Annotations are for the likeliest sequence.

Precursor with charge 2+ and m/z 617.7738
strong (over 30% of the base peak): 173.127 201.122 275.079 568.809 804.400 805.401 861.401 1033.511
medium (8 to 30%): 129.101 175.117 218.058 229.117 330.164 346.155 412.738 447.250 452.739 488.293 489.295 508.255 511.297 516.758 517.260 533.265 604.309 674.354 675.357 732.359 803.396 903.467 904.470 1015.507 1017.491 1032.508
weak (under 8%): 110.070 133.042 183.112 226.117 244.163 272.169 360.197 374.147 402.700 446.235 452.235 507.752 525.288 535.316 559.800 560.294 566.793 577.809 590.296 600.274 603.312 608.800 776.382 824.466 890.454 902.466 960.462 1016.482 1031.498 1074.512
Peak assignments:
175.117,y1 +R
272.169,y2 +P
446.235,y4 +SS
533.265,y5 +S
732.359,y7 +QA
861.401,y8 +E
960.462,y9 +V
1017.491,y10 +G
1074.512,y11 +G
218.058,b2 +C[Carbamidomethyl]G
275.079,b3 +G
374.147,b4 +V
133.042,a1
346.155,a4
Peptide call: C[Carbamidomethyl]GGVEQASSSPR, probability 99%
Mass error: -6.3 ppm
Intensity explained: 19%
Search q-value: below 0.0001
Species: Homo sapiens
Residues whose order the peaks leave open: Q6-A7

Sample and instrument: The sample was sourced from Homo sapiens. RIPA lysis, anti-FLAG M2 bead immunoprecipitation, FASP trypsin digestion; nanoLC (C18, 60 min gradient) on Orbitrap Exploris 480 with FAIMS (-40/-60 V), DDA HCD, label-free. Sample conditions: strain: A549; material: cell lysate immunoprecipitate; extract: anti-FLAG immunoprecipitation. The protein sample was treated with trypsin for digestion. Fragmentation by HCD; spectra measured on Orbitrap Exploris 480.